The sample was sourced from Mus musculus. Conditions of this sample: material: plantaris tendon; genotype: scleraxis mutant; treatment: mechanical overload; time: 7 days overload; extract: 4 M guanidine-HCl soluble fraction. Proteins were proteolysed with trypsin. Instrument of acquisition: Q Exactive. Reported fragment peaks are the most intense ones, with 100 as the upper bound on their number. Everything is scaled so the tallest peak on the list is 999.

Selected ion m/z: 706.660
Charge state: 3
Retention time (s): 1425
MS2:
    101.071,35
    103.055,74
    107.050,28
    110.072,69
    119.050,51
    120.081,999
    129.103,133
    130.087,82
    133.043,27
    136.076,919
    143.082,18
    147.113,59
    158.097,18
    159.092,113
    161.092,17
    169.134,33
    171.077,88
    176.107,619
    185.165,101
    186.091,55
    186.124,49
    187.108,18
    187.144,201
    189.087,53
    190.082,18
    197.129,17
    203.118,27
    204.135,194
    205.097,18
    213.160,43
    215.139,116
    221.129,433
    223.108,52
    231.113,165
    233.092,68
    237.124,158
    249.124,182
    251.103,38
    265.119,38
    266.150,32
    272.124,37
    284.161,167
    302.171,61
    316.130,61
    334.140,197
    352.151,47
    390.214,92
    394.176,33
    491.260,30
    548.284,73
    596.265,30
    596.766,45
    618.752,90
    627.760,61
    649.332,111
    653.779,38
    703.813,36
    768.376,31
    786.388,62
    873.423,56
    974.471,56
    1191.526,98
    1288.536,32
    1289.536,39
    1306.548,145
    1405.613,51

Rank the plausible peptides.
{"FTYSTLVDGC[Carbamidomethyl]TSHTGTWGK": 0.99}

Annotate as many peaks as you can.
imm H	110.072
imm F	120.081
y1-H2O	129.103
y1-NH3	130.087
imm C(cam)	133.043
imm Y	136.076
y1	147.113
imm W	159.092
int(ST-CO)	161.092
int(ST-H2O)	171.077
int(LV-CO)	185.165
y2-H2O	186.124
y2-NH3	187.108
int(TL-CO)	187.144
int(ST)	189.087
int(TL-H2O)	197.129
y2	204.135
int(LV)	213.160
int(TL)	215.139
a2	221.129
int(YS-CO)	223.108
b2-H2O	231.113
int(YS-H2O)	233.092
int(TY-CO)	237.124
b2	249.124
int(YS)	251.103
int(TY)	265.119
int(VDG)	272.124
int(STL-H2O)	284.161
int(STL)	302.171
int(TYS-H2O)	334.140
int(TYS)	352.151
y3	390.214
b3-H2O	394.176
y4	491.260
y5	548.284
y11(2+)	596.265
y6	649.332
y12(2+)	653.779
y7-H2O	768.376
y7	786.388
y8	873.423
y9	974.471
y11	1191.526
y12-H2O	1288.536
y12-H2O 13C	1289.536
y12	1306.548
y13	1405.613

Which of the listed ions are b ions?
b2.

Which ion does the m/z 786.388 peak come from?
The signal at m/z 786.388 corresponds to y7, namely the last 7 residues (HTGTWGK), charge 1+.

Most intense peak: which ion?
You are looking at imm F at m/z 120.081, which corresponds to the immonium ion of phenylalanine.